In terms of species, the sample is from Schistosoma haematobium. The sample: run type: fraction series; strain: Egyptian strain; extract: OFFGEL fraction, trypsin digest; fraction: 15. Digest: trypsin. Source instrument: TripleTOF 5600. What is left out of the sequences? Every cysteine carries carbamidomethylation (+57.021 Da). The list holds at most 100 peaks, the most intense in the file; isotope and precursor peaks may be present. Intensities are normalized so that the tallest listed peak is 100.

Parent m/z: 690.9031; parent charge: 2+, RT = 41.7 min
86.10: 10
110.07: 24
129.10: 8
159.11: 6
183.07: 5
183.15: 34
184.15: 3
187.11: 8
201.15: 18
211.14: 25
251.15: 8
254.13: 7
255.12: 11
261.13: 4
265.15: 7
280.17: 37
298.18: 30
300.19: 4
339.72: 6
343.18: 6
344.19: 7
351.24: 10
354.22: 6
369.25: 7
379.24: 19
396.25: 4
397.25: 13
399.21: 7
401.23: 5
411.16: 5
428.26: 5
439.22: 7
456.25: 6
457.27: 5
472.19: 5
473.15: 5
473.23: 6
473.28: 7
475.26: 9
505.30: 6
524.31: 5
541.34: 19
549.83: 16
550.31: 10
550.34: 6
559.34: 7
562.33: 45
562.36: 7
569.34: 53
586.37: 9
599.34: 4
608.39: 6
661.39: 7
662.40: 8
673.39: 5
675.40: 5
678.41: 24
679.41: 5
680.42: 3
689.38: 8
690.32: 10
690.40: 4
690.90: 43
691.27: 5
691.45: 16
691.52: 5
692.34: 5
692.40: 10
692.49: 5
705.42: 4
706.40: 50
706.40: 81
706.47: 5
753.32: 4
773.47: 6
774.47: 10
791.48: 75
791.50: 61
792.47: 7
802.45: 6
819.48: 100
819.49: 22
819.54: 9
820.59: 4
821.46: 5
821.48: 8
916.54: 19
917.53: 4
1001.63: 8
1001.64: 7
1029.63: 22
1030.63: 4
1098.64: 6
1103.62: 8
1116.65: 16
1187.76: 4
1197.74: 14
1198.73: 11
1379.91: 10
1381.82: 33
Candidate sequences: {"RGEILHIPISVF": "high, 99%"}
Chemical formula: C65H105N17O16; Calculated mass: 1379.7925 Da; Mass error: -0.6 ppm; Matched intensity: 47%; Cleavages seen: 8 of 11; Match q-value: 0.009; Order taken from the database: R1-E3, V11-F12
Ion assignments:
110.07: immonium H
265.15: y2
280.17: internal PIS-H2O
298.18: internal PIS
300.19: internal ISV
343.18: b3
428.26: a4
439.22: b4-NH3
456.25: b4
541.34: a5
549.83: b10-H2O++
550.31: b10-NH3++
562.33: y5
569.34: b5
675.40: y6
678.41: a6
679.41: a6 isotope
690.90: precursor++
706.40: b6
791.48: a7
802.45: b7-NH3
819.48: b7
916.54: b8
1001.63: a9
1029.63: b9
1030.63: b9 isotope
1098.64: b10-H2O
1116.65: b10